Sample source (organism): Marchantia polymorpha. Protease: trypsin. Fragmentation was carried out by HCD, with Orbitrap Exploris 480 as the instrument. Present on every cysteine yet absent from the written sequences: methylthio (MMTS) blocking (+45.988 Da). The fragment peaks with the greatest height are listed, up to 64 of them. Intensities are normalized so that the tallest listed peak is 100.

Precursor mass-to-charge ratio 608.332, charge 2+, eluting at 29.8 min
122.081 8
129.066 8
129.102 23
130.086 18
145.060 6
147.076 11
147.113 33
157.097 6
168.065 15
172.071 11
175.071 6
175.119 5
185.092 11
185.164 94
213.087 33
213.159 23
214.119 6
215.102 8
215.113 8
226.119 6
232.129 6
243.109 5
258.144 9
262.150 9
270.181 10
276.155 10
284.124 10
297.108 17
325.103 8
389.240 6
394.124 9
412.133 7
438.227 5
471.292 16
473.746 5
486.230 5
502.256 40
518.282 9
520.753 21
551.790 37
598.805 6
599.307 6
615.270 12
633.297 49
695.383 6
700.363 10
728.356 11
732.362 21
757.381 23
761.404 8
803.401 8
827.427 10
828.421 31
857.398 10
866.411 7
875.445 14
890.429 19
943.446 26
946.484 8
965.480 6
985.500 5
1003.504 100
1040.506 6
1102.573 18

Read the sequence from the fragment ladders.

Precursor neutral mass is 1214.649 Da (m/z 608.332, charge state 2+).

Starting from water plus a proton (19.018), the y series reads from the C-terminus:
y1 147.113: +128.095 = K
y2 276.155: +129.042 = E
y3 389.240: +113.085 = L/I
y4 518.282: +129.042 = E
y6 761.404: +243.122 = a gap, perhaps D + K, or R + S
y7 875.445: +114.041 = N
y8 946.484: +71.039 = A
y9 1003.504: +57.020 = G
y10 1102.573: +99.069 = V
Interval from the last y ion to the full peptide (MH+): 113.08 = L/I

In the b series, reading runs from the N-terminus and begins at a proton (1.007):
b2 213.159: +212.152 = a gap, perhaps L/I + V
b3 270.181: +57.022 = G
b? 827.427: +557.246 = residues not identified by this step
What remains between the final b ion and the whole peptide (MH+, less water)? 370.22 = residues not identified by this step

From these steps alone: LVGAN(243.122 Da)ELEK. Each L may be isoleucine.

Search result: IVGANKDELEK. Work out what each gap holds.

The gap of 243.122 is KD, calculated 243.122.
Peptide mass: 1214.651 Da (calculated).

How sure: very strong, 99%
Annotated peaks:
mz,ion
129.07,internal GA
129.10,y(1)-H2O
130.09,y(1)-NH3
147.11,y(1)
157.10,internal VG
185.16,a(2)
213.16,b(2)
243.11,internal GAN
258.14,y(2)-H2O
270.18,b(3)
276.16,y(2)
389.24,y(3)
438.23,y(7)++
473.75,y(8)++
502.26,y(9)++
518.28,y(4)
551.79,y(10)++
761.40,y(6)
827.43,b(8)
875.45,y(7)
946.48,y(8)
985.50,y(9)-H2O
1003.50,y(9)
1102.57,y(10)
Looks chimeric with: SSPDAGGGDGPGIK (2+), giving b(2) 175.07, y(5) 471.29, y(8) 700.36, y(9) 757.38, y(10) 828.42, y(11) 943.45, y(12) 1040.51